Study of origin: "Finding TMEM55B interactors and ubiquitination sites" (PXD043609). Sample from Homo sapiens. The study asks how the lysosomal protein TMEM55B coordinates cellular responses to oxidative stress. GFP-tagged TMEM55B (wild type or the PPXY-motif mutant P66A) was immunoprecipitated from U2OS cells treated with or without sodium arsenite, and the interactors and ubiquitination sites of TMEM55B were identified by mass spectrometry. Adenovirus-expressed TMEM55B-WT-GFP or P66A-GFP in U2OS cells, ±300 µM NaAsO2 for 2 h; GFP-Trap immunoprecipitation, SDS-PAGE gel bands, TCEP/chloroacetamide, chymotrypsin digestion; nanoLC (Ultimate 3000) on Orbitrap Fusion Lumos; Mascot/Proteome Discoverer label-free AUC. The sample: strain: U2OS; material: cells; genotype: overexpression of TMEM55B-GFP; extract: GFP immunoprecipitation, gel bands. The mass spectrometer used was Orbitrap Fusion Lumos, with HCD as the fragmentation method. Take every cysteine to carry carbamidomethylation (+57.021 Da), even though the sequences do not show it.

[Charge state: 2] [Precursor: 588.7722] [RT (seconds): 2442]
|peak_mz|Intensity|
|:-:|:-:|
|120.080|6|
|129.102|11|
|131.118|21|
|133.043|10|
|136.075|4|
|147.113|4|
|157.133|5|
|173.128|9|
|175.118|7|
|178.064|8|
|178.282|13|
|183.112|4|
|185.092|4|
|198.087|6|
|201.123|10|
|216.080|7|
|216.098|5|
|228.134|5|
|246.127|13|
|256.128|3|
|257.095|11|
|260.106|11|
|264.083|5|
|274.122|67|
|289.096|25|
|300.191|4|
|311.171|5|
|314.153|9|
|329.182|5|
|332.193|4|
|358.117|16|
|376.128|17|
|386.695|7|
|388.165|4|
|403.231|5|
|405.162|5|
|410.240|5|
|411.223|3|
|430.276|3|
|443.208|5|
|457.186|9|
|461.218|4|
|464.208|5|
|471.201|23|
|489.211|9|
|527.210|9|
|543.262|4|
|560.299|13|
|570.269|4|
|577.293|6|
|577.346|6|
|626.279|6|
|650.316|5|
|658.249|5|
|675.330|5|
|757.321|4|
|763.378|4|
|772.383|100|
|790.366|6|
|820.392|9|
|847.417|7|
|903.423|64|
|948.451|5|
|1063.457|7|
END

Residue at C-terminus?
Lysine (K)

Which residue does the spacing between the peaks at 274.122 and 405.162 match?
Taking the difference yields 131.040, in agreement with methionine (M), residue mass 131.040.

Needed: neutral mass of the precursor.
1175.530 Da, obtained as 2 × (m/z − 1.00728).

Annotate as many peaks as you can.
y1 +K: 147.113
y5: 560.299
y6 +D: 675.330
y7 +P: 772.383
y7^2: 386.695
y8 +M: 903.423
y9 +C: 1063.457
b2 +LC: 274.122
b3 +M: 405.162
y1-18: 129.102
y8-18^2: 443.208
a2: 246.127
int(PDANE): 527.210
int(PDANEV): 626.279
immonium C(cam): 133.043

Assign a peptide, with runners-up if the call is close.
{"LCMPDANEVK": "99%"}

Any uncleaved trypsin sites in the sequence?
No missed cleavages.

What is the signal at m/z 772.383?
The signal at m/z 772.383 is annotated y7: the last 7 residues (PDANEVK), charge 1+.